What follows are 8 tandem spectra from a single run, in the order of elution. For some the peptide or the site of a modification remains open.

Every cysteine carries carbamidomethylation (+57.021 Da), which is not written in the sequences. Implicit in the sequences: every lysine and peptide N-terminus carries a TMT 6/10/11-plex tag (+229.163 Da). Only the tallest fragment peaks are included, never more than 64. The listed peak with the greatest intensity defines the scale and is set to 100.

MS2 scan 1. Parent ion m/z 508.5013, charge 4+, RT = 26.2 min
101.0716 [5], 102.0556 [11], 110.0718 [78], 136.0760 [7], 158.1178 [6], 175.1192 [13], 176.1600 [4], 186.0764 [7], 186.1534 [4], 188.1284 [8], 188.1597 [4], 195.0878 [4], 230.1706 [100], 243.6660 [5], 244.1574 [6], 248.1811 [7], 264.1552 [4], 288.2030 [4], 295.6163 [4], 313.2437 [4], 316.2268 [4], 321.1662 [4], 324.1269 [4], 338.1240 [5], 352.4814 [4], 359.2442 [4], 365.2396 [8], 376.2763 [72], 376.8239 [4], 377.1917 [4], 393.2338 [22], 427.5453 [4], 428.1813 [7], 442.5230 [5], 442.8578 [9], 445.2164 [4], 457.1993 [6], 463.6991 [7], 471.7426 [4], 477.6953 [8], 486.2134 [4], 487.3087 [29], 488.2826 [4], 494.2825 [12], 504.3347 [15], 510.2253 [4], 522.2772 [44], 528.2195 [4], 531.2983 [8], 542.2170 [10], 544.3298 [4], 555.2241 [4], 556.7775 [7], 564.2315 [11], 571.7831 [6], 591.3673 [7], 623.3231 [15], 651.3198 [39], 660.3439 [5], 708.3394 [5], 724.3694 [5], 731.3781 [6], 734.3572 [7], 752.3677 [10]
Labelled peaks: 376.2763 y1 +K; 504.3347 y2 +Q; 591.3673 y3 +S; 571.7831 y8 2+; 393.2338 b1 +Y; 522.2772 b2 +E; 651.3198 b3 +E; 752.3677 b4 +T; 445.2164 b5 2+ +H; 564.2315 b7 2+ +AE(ca); 487.3087 y2-NH3; 244.1574 y2-NH3 2+; 734.3572 b4-H2O; 555.2241 b7-H2O 2+; 365.2396 a1; 494.2825 a2; 623.3231 a3; 724.3694 a4; 101.0716 immonium Q; 102.0556 immonium E; 110.0718 immonium H; 136.0760 immonium Y; 230.1706 cleaved tag
Best hit: YEETHAELEASQK, carrying a calcium ion in place of two protons (+37.947 Da) at an undetermined site (highly likely)

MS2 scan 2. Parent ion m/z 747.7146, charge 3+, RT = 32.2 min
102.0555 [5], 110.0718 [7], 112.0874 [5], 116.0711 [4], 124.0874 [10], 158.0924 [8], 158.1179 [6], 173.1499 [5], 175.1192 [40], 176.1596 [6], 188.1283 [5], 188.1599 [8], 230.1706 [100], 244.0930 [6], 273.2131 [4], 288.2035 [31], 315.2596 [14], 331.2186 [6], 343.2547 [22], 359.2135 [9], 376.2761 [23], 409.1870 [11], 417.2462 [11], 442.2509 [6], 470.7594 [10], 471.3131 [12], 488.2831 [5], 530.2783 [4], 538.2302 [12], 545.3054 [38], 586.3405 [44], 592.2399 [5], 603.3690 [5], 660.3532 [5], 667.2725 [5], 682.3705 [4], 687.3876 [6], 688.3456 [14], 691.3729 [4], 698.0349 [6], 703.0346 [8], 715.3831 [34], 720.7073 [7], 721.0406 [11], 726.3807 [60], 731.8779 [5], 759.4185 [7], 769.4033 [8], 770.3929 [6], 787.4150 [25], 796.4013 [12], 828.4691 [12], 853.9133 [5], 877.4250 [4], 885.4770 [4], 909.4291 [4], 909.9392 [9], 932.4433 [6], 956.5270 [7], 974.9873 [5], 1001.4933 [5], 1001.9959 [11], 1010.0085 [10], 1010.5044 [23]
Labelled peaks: 175.1192 y1 +R; 409.1870 y3 +M(diox)A; 538.2302 y4 +E; 667.2725 y5 +E; 343.2547 b1 +L; 471.3131 b2 +Q; 586.3405 b3 +D; 715.3831 b4 +E; 828.4691 b5 +I; 956.5270 b6 +Q; 158.0924 y1-NH3; 315.2596 a1; 687.3876 a4; 726.3807 parent-CH4SO 3+; 102.0555 immonium E; 112.0874 immonium R-NH3; 230.1706 cleaved tag
Best hit: LQDEIQNM(ox)KEEM(diox)AR (highly likely)

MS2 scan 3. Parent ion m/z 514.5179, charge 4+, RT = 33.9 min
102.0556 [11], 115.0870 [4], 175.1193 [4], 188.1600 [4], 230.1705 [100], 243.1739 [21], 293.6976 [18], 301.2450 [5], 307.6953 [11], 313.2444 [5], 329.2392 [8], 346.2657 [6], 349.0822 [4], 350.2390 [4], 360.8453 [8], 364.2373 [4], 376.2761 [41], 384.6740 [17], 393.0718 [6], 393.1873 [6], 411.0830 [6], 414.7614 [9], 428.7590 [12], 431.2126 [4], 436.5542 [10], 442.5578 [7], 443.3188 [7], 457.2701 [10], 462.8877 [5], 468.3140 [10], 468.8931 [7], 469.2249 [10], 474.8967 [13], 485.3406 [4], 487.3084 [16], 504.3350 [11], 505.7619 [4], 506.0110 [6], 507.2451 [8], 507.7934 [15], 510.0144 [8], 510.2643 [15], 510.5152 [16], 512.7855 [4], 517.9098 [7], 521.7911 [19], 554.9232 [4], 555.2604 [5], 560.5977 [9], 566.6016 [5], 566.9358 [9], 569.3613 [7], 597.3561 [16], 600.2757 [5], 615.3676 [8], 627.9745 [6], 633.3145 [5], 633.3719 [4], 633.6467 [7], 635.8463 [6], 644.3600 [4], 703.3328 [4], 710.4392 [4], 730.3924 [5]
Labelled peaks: 376.2761 y1 +K; 504.3350 y2 +Q; 393.1873 y4 2+ +NE(ca); 507.2451 y6 2+ +VE; 600.2757 y8 2+ +GE; 329.2392 b1 +V; 485.3406 b2 +R; 243.1739 b2 2+; 307.6953 b3 2+ +E; 364.2373 b4 2+ +L; 428.7590 b5 2+ +E; 457.2701 b6 2+ +G; 521.7911 b7 2+ +E; 635.8463 b9 2+ +VE; 487.3084 y2-NH3; 384.6740 y4-NH3 2+; 468.3140 b2-NH3; 597.3561 b3-NH3; 710.4392 b4-NH3; 512.7855 b7-H2O 2+; 301.2450 a1; 510.0144 parent-H2O 4+; 510.2643 parent-NH3 4+; 393.0718 ENE(ca)-H2O internal; 411.0830 ENE(ca) internal; 102.0556 immonium E; 230.1705 cleaved tag; 510.5152 parent-NH3 4+ M+1
Best hit: VRELEGEVENEQK with a calcium ion in place of two protons (+37.947 Da) (unlocalised) (highly likely)

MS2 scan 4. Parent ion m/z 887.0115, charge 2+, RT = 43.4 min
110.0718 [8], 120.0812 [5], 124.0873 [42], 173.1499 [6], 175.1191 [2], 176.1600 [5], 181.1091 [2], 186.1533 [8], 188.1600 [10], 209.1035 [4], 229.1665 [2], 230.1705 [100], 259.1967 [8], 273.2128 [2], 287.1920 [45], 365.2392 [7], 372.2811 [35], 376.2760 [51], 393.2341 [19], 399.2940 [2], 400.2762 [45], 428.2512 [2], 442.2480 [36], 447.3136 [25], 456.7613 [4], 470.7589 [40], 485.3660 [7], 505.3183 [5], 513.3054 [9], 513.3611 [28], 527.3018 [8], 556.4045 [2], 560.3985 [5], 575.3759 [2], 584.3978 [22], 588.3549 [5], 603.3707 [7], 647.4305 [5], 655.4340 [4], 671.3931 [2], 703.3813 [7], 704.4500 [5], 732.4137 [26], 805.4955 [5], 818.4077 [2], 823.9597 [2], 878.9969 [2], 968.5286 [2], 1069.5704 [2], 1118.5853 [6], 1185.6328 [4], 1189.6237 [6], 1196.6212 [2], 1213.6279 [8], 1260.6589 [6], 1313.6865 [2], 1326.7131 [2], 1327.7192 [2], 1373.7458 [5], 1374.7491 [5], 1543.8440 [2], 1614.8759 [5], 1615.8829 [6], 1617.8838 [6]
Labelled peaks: 376.2760 y1 +K; 447.3136 y2 +A; 560.3985 y3 +I; 647.4305 y4 +S; 704.4500 y5 +G; 805.4955 y6 +T; 1118.5853 y9 +D(-h2o)ES; 1189.6237 y10 +A; 1260.6589 y11 +A; 1373.7458 y12 +L; 287.1920 b1 +G; 400.2762 b2 +I; 513.3611 b3 +L; 584.3978 b4 +A; 655.4340 b5 +A; 968.5286 b8 +D(-h2o)ES; 1069.5704 b9 +T; 1213.6279 b11 +GS; 1326.7131 b12 +I; 259.1967 a1; 372.2811 a2; 485.3660 a3; 556.4045 a4; 1185.6328 a11; 230.1705 cleaved tag; 1327.7192 b12 M+1; 1374.7491 y12 M+1
Best hit: GILAAD(-h2o)ESTGSIAK (more likely than not); else GILAADE(-h2o)STGSIAK (less likely); else GILAADES(-h2o)TGSIAK (less likely)

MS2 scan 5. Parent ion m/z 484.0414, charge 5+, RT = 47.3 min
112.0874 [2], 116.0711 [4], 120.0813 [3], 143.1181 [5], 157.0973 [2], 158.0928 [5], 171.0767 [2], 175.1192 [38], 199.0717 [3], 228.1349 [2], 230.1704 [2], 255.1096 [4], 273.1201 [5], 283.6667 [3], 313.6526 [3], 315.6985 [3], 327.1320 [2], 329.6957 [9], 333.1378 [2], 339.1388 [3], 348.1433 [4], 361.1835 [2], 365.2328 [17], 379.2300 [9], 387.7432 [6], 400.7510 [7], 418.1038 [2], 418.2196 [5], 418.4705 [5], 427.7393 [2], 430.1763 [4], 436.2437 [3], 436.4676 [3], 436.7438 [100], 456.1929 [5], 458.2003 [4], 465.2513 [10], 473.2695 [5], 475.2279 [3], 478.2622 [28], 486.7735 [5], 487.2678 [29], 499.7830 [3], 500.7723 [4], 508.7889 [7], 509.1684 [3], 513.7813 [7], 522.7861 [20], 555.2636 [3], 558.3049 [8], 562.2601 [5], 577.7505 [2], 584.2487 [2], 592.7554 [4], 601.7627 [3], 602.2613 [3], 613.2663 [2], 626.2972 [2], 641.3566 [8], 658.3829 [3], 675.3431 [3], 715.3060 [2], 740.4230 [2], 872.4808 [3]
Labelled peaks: 175.1192 y1 +R; 361.1835 y3 +AD; 475.2279 y4 +N; 562.2601 y5 +S; 675.3431 y6 +I; 601.7627 y11 2+; 658.3829 b5; 329.6957 b5 2+; 379.2300 b6 2+ +V; 872.4808 b7 +D; 436.7438 b7 2+; 487.2678 b8 2+ +T; 522.7861 b9 2+ +A; 558.3049 b10 2+ +A; 158.0928 y1-NH3; 273.1201 y2-NH3; 458.2003 y4-NH3; 592.7554 y11-H2O 2+; 641.3566 b5-NH3; 740.4230 b6-NH3; 427.7393 b7-H2O 2+; 478.2622 b8-H2O 2+; 513.7813 b9-H2O 2+; 157.0973 GV internal; 228.1349 AVG internal; 112.0874 immonium R-NH3; 120.0813 immonium F; 230.1704 cleaved tag; 602.2613 y11 2+ M+1
Best hit: RGTGGVDTAAVGAVFDISNADR with a calcium ion in place of two protons (+37.947 Da); the site is not settled (highly likely)

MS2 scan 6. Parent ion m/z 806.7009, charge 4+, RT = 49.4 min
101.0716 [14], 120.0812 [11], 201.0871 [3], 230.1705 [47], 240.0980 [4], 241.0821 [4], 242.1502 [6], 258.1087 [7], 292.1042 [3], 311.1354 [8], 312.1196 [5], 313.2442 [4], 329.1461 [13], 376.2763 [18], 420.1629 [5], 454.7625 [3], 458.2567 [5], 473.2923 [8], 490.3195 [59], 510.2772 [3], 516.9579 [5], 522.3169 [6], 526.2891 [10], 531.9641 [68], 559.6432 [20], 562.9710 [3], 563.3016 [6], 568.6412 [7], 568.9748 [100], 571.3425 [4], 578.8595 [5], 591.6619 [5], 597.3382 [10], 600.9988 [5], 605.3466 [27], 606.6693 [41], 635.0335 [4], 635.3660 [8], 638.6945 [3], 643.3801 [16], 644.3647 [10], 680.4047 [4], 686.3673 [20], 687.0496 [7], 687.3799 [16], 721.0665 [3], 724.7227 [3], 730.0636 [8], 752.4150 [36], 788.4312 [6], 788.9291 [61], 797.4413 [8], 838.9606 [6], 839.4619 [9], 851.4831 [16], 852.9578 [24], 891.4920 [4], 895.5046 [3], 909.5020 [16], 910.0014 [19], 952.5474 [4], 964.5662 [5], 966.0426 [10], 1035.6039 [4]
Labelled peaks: 376.2763 y1 +K; 490.3195 y2 +N; 605.3466 y3 +D; 752.4150 y4 +F; 851.4831 y5 +V; 964.5662 y6 +L; 1035.6039 y7 +A; 458.2567 b2 +NN; 571.3425 b3 +I; 686.3673 b4 +D; 522.3169 b5 2+ +K; 578.8595 b6 2+ +L; 643.3801 b7 2+ +E; 687.3799 b14 3+; 473.2923 y2-NH3; 788.9291 b10-H2O 2+; 311.1354 QEA-H2O internal; 329.1461 QEA internal; 101.0716 immonium Q; 120.0812 immonium F; 230.1705 cleaved tag
Best hit: NNIDKLEGDHQ(-nh3)LIQEALVFDNK (less likely)

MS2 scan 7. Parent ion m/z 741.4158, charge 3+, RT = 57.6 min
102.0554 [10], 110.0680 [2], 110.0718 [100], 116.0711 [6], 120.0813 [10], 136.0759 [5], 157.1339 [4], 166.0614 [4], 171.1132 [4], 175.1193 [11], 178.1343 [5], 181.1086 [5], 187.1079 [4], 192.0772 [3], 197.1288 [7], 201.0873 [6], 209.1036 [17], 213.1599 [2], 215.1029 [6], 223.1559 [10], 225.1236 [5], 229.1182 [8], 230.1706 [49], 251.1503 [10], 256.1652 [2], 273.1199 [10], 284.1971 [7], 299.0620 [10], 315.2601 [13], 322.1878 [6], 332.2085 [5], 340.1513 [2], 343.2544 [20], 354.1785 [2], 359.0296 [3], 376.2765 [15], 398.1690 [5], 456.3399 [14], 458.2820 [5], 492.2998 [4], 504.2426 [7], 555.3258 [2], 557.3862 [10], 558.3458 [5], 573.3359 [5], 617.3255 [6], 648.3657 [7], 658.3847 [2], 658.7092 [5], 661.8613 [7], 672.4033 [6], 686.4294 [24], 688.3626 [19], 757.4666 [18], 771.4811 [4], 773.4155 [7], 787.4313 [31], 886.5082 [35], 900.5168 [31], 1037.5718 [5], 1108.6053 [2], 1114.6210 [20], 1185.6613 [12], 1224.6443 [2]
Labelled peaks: 504.2426 y4; 617.3255 y5 +L; 688.3626 y6 +A; 787.4313 y7 +V; 900.5168 y8 +L; 1037.5718 y9 +H; 1108.6053 y10 +A; 343.2544 b1 +I; 456.3399 b2 +L; 557.3862 b3 +T; 686.4294 b4 +E; 757.4666 b5 +A; 886.5082 b6 +E; 1114.6210 b8 +ID; 1185.6613 b9 +A; 661.8613 b10 2+ +H; 273.1199 y2-NH3; 315.2601 a1; 171.1132 VA internal; 181.1086 AH-CO internal; 187.1079 AE(me)-CO internal; 201.0873 EA internal; 209.1036 AH internal; 213.1599 LV internal; 215.1029 AE(me) internal; 223.1559 HL-CO internal; 229.1182 ID internal; 251.1503 HL internal; 256.1652 ALA internal; 284.1971 LVA internal; 322.1878 AHL internal; 102.0554 immonium E; 110.0718 immonium H; 230.1706 cleaved tag
Best hit: ILTEAEIDAHLVALAE(me)RD (more likely than not); else ILTEAEIDAHLVALAERD(me) (less likely)

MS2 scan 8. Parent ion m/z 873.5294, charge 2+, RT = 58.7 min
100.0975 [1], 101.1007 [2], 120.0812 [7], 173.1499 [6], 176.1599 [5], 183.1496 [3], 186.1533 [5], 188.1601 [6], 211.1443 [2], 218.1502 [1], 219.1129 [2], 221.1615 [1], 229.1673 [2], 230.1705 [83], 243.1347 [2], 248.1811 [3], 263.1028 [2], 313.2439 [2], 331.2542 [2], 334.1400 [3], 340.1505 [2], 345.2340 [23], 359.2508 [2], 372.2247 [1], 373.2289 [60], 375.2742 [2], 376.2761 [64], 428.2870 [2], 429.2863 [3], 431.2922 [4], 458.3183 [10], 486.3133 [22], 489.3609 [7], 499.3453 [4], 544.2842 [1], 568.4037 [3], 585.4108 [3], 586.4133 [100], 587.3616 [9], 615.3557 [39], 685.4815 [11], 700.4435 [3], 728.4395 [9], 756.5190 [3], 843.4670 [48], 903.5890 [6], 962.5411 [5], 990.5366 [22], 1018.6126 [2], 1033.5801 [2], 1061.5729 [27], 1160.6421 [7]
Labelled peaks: 376.2761 y1 +K; 489.3609 y2 +L; 586.4133 y3 +P; 685.4815 y4 +V; 756.5190 y5 +A; 903.5890 y6 +F; 1018.6126 y7 +D; 373.2289 b1 +E(me); 486.3133 b2 +I; 615.3557 b3 +E; 728.4395 b4 +L; 843.4670 b5 +D; 990.5366 b6 +F; 1061.5729 b7 +A; 1160.6421 b8 +V; 359.2508 y1-NH3; 568.4037 y3-H2O; 345.2340 a1; 458.3183 a2; 587.3616 a3; 700.4435 a4; 962.5411 a6; 1033.5801 a7; 183.1496 PL-CO internal; 211.1443 PL internal; 219.1129 FA internal; 243.1347 IE internal; 263.1028 DF internal; 334.1400 DFA internal; 120.0812 immonium F; 230.1705 cleaved tag
Best hit: E(me)IELDFAVPLK (highly likely)

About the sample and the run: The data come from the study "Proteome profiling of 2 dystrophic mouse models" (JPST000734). The material is from Mus musculus. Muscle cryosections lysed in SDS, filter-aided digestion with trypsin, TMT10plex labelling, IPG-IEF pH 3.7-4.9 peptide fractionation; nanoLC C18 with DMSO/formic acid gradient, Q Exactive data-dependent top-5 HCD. Sample conditions: strain: C57BL/6 background; material: tibialis anterior muscle; health: mixed: healthy and Duchenne muscular dystrophy models; time: 80 weeks of age; multiplexed genotypes: wild type, mdx, mdx52 (3 mice each); fraction: IEF fraction 43. Enzyme used for proteolysis: trypsin. Instrument used: Q Exactive. Fragmentation used: HCD.